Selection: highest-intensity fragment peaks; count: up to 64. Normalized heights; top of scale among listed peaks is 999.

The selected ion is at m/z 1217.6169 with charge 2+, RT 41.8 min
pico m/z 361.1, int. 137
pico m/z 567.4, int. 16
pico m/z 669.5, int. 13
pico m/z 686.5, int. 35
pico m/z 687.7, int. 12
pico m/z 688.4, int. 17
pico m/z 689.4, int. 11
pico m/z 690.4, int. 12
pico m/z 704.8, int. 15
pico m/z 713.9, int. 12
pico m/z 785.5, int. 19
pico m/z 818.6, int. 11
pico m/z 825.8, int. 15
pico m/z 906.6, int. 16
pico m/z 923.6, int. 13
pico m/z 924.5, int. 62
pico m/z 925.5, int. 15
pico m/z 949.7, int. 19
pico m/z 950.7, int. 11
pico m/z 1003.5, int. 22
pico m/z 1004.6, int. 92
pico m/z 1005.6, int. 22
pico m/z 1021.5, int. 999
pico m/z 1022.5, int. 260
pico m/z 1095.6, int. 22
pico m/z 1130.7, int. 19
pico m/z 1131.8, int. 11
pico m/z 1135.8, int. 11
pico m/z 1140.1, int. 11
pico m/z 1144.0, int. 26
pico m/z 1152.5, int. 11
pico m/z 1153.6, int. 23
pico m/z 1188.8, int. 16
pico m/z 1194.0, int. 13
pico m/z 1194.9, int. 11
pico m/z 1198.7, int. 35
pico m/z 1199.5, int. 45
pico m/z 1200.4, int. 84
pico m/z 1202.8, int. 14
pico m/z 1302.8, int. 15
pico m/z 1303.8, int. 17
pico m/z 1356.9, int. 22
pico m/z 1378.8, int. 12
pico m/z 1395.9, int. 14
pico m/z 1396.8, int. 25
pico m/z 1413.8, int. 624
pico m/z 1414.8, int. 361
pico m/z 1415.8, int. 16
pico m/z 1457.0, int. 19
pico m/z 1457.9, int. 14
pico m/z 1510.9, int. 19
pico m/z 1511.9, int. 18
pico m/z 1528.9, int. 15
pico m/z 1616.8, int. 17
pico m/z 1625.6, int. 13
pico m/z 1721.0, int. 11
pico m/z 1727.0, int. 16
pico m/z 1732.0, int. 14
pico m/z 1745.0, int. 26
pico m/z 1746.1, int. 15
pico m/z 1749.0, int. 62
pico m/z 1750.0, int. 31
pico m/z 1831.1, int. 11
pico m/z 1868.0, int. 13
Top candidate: RVSSHPAGGGN[Deamidated]GGSSNLLVPLDWR
Confidence in the match: highly likely, 90%
Modified residues: deamidation on N11
Molecular formula: C104H164N34O34
Monoisotopic mass: 2433.2149 Da
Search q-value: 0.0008
From protein: 50S ribosomal protein L2, putative (Tb05.27M3.500, Q57Z57)
Taxon: Trypanosoma brucei
Stretches of unproven order: R1-N11, G13-L18, P20-D22, W23-R24
Fragment assignments: 1021.5 (b11); 1413.8 (y13); 1414.8 (y13 isotope); 1022.5 (b11 isotope); 361.1 (y2); 1004.6 (b11-NH3); 1749.0 (b19); 686.5 (y5); 1750.0 (b19 isotope); 1396.8 (y13-NH3); 1356.9 (y12); 1003.5 (b11-H2O); 1005.6 (b11-NH3 isotope); 785.5 (y6); 687.7 (y5 isotope)

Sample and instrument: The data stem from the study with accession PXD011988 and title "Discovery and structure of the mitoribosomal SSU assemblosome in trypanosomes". Organism: Trypanosoma brucei brucei TREU927. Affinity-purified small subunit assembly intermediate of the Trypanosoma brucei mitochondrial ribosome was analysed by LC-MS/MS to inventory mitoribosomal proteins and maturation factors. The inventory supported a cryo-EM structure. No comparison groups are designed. Sample details: strain: TREU927; material: affinity-purified mitoribosomal small subunit assembly intermediate. Proteolytic enzyme: trypsin. Data acquired on LTQ Orbitrap Elite. The fragment scans are low resolution (about ±0.5 m/z).